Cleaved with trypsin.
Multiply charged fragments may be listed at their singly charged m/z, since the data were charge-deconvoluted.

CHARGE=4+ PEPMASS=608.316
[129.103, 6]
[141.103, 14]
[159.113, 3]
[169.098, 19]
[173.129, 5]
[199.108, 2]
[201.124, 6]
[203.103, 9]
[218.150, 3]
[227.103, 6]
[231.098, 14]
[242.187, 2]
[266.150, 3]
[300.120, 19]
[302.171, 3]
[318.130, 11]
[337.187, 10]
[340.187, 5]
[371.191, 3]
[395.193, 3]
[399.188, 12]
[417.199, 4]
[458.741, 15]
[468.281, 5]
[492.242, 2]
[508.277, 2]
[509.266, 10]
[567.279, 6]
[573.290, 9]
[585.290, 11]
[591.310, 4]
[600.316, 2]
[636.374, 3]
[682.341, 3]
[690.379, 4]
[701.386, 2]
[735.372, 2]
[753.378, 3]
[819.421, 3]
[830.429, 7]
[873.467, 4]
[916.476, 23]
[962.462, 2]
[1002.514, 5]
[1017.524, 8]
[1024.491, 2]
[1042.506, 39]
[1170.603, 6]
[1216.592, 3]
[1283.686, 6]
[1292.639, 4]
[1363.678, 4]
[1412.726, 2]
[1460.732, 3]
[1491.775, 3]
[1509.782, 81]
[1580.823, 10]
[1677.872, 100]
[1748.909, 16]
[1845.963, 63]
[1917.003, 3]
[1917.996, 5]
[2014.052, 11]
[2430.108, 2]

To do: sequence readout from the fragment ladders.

The precursor at m/z 608.316 with charge 4+ has a neutral mass of 2429.235 Da.

y ions read from the C-terminal end; the starting point is water plus a proton (19.018):
y2 218.150: +199.132 = a gap that fits A + K (order open)
y(n) 573.290: +355.140 = a gap, not read here
y(n) 701.386: +128.096 = K
y(n) 830.429: +129.043 = E
y(n) 1042.506: +212.077 = a gap that fits D + P (order open)
y(n) 1170.603: +128.097 = K
y(n) 1283.686: +113.083 = L/I
y(n) 1412.726: +129.040 = E
y(n) 1509.782: +97.056 = P
y(n) 1580.823: +71.041 = A
y(n) 1677.872: +97.049 = P
y(n) 1748.909: +71.037 = A
y(n) 1845.963: +97.054 = P
y(n) 1917.003: +71.040 = A
y(n) 2014.052: +97.049 = P
From the last y ion to the whole peptide (MH+): 416.19 = a gap, not read here

b series, N-terminal residue first, counted from a proton (1.007):
b2 231.098: +230.091 = a gap that fits E + T, or M + V (order open)
b3 318.130: +87.032 = S
b4 417.199: +99.069 = V
b6 585.290: +168.091 = a gap that fits A + P (order open)
b7 682.341: +97.051 = P
b8 753.378: +71.037 = A

Combined: <gap 230.091>SVPAPAPAPELK<gap 212.077>EK<gap 355.140><gap 199.132>. These steps give only the mass of each gap. L = Leu or Ile.

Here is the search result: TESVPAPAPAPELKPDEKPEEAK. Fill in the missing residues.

230.091 = TE (calculated 230.090)
212.077 = PD (calculated 212.080)
355.140 = PEE (calculated 355.138)
199.132 = AK (calculated 199.132)
Total: 2429.233 Da calculated, 2429.235 Da from the precursor.

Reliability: 99%
Fragment matches: y1-H2O 129.103, int. PA-CO 141.103, int. PA 169.098, int. PE-CO 199.108, y2-NH3 201.124, a2 203.103, y2 218.150, int. PE 227.103, b2 231.098, int. LK 242.187, int. PAP 266.150, b3-H2O 300.120, b3 318.130, int. PAPA 337.187, int. PEL 340.187, int. PAPE 395.193, b4-H2O 399.188, b4 417.199, int. PELK 468.281, int. PAPEL 508.277, b6-H2O 567.279, y5 573.290, b6 585.290, int. PAPELK 636.374, b7 682.341, y6 701.386, b8-H2O 735.372, b8 753.378, y7 830.429, y9-H2O 1024.491, y9 1042.506, y10 1170.603, y11 1283.686, y12 1412.726, y13-H2O 1491.775, y13 1509.782, y14 1580.823, y15 1677.872, y16 1748.909, y17 1845.963, y18 1917.003, y18 M+1 1917.996, y19 2014.052